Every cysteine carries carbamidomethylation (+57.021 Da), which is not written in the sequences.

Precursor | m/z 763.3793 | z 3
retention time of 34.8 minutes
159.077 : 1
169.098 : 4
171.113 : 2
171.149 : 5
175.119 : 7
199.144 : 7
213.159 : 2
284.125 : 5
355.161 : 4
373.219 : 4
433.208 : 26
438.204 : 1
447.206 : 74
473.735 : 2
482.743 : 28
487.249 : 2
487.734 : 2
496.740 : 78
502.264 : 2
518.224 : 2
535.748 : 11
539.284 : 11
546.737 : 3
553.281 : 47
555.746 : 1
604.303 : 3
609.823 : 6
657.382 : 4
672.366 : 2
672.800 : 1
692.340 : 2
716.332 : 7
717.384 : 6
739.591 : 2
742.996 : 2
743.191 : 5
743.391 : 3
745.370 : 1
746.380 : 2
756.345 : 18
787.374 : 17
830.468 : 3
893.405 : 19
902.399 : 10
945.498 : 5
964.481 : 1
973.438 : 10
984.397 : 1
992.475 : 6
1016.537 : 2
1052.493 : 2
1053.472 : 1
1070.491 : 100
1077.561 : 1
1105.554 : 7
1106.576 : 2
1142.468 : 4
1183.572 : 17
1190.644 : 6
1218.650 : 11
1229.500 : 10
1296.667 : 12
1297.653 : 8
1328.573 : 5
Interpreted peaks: 1070.491 -> y(10), 496.740 -> b(9)++, 447.206 -> b(8)++, 893.405 -> b(8), 756.345 -> b(7), 1183.572 -> y(11), 787.374 -> y(7), 1296.667 -> y(12), 535.748 -> y(10)++, 1218.650 -> b(11), 902.399 -> y(8), 973.438 -> y(9), 175.119 -> y(1), 1105.554 -> b(10), 716.332 -> y(6), 992.475 -> b(9), 1190.644 -> a(11), 609.823 -> b(11)++, 284.125 -> int PAD, 355.161 -> int PADA, 169.098 -> int PA, 487.734 -> b(9)-H2O++, 213.159 -> int VI, 171.113 -> b(2), 487.249 -> b(4), 518.224 -> int PADAY, 964.481 -> a(9), 1053.472 -> y(10)-NH3, 438.204 -> b(8)-H2O++, 159.077 -> int GT, 1077.561 -> a(10)
Interpretation: AVCRPGDHVIIPADAYGGTYR (almost certain)
Mods: only the fixed ones
Molecular formula: C100H154N30O30S
Theoretical neutral mass: 2287.1168 Da
Matched intensity: 68%
Cleavages seen: 12 of 20
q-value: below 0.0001
Neutral mass: 2287.116 Da

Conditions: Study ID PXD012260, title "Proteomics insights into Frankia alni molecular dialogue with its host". The sample derives from Frankia alni ACN14a. Sample conditions: strain: ACN14a. Digestion: trypsin. Instrument of acquisition: Q Exactive.